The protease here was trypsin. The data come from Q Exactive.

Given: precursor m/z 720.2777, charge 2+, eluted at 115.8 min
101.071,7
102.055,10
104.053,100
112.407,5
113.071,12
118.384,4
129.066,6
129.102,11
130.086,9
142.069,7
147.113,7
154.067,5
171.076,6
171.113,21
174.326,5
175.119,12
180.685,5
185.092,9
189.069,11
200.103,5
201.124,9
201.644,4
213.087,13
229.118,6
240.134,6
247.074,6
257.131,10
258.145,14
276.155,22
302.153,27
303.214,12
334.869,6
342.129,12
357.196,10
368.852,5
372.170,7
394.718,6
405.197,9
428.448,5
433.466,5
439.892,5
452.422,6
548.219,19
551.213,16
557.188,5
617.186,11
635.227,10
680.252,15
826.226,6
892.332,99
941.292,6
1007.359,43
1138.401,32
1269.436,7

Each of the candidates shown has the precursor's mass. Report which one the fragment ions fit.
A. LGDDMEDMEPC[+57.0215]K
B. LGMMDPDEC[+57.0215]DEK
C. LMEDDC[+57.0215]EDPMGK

Best fit: B
The counts of b and y ions that match are 4 for A, 12 for B and 1 for C.

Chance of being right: 0.99
Fragment ions: 104.053 -> immonium M, 892.332 -> y_7, 1007.359 -> y_8, 1138.401 -> y_9, 302.153 -> b_3, 276.155 -> y_2, 171.113 -> b_2, 548.219 -> b_5, 551.213 -> y_4, 680.252 -> y_5, 258.145 -> y_2-H2O, 213.087 -> internal DP, 342.129 -> internal PDE, 617.186 -> internal PDEC[+57.0215]D, 189.069 -> internal GM, 129.102 -> y_1-H2O, 635.227 -> y_10(2+), 102.055 -> immonium E, 185.092 -> internal DP-CO, 130.086 -> y_1-NH3, 1269.436 -> y_10, 147.113 -> y_1, 247.074 -> internal MD